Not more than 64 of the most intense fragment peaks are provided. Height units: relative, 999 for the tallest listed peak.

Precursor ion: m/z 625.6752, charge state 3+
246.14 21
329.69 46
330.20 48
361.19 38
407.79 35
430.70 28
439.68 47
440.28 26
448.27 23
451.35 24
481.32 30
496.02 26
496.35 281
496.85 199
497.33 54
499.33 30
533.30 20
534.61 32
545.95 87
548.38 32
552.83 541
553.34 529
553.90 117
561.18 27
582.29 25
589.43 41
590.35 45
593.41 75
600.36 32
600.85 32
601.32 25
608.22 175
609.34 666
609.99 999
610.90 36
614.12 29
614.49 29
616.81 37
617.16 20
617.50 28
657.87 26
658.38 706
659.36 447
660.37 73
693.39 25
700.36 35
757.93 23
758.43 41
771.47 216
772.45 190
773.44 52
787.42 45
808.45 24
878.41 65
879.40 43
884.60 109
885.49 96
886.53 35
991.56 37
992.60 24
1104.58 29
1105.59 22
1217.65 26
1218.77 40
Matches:
  [TMTpro]-DDGTGQLLLPLSDAR	99%
Mods: a TMTpro tag on the N-terminus
Precursor mass error: -1.7 ppm
Explained intensity: 42%
Cleavages seen: 9 of 14
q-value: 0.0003
Organism: Homo sapiens
Order not fixed by the main ion series: D1-T4, G5-Q6, A14-R15
Labelled peaks: y2 246.14, y3 361.19, y4 448.27, b7++ 496.35, y9++ 499.33, b8++ 552.83, y5 561.18, b9++ 609.34, b10++ 657.87, y6 658.38, b4 693.39, b12++ 757.93, y7 771.47, b6 878.41, b6 13C 879.40, y8 884.60, b7 991.56, b7 13C 992.60, b8 1104.58, b8 13C 1105.59, b9 1217.65

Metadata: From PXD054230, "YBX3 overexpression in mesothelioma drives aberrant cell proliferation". The sample was obtained from Homo sapiens. Proteins were digested with trypsin. Instrument: Orbitrap Fusion Lumos, CID. Fragment masses are of low resolution, good to about 0.5 m/z.